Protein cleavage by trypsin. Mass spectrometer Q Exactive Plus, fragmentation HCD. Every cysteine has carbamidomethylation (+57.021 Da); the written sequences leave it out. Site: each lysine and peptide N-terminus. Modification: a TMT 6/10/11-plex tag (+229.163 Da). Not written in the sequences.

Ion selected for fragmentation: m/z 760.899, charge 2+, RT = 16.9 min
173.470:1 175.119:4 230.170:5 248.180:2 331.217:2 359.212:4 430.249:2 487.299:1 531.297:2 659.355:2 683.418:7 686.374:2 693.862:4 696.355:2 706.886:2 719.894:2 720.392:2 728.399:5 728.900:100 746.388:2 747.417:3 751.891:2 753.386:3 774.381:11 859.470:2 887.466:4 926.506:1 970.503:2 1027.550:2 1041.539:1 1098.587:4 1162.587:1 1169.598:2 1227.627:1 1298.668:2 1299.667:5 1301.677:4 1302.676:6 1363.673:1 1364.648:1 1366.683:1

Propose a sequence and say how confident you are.
EATQDLM(+15.99)AQLR - confident, 99%

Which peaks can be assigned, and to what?
175.119 -> y1, 230.170 -> whole tag, 331.217 -> a1, 359.212 -> b1, 430.249 -> b2, 487.299 -> y4, 531.297 -> b3, 659.355 -> b4, 683.418 -> y6-CH4SO, 728.900 -> parent-CH4SO^2, 746.388 -> a5, 747.417 -> y6, 751.891 -> parent-H2O^2, 774.381 -> b5, 859.470 -> a6, 887.466 -> b6, 926.506 -> y8-CH4SO, 970.503 -> b7-CH4SO, 1027.550 -> y9-CH4SO, 1041.539 -> b8-CH4SO, 1098.587 -> y10-CH4SO, 1162.587 -> y10, 1169.598 -> b9-CH4SO

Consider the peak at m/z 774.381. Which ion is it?
Ion b5 is the peak at m/z 774.381: the first 5 residues (EATQD), charge 1+.

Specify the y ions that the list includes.
y1, y4, y6 and y10.